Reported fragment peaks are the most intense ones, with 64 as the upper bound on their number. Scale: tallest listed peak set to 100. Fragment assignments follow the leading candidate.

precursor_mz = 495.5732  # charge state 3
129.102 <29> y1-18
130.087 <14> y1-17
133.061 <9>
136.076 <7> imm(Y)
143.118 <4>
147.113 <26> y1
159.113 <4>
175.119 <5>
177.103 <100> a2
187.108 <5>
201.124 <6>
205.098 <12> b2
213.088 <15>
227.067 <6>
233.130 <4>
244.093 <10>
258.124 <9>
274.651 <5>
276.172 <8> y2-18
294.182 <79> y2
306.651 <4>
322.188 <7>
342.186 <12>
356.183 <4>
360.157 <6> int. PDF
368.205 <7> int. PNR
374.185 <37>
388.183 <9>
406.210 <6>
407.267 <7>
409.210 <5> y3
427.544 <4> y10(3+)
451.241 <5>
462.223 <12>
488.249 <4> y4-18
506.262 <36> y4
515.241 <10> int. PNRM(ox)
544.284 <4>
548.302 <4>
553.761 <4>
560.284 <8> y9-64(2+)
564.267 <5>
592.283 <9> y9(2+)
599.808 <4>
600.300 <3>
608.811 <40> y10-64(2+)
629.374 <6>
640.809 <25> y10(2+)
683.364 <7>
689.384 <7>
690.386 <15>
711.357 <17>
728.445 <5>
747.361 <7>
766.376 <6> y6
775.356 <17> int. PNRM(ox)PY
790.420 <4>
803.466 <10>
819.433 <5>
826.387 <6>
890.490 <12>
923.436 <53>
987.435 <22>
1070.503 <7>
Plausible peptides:
1. GFPNRM(ox)PYPDFK 99%
Mods: oxidation on M6
Theoretical neutral mass: 1483.6918 Da
Mass error: +4.0 ppm
Explained intensity: 54%
Cleavages seen: 7 of 11
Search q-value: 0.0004
Order not shown by the fragments: G1-F2, N4-M6, P7-Y8

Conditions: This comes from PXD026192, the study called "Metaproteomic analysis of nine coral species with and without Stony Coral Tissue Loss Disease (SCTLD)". Cleaved with trypsin. Instrument | Orbitrap Fusion Lumos.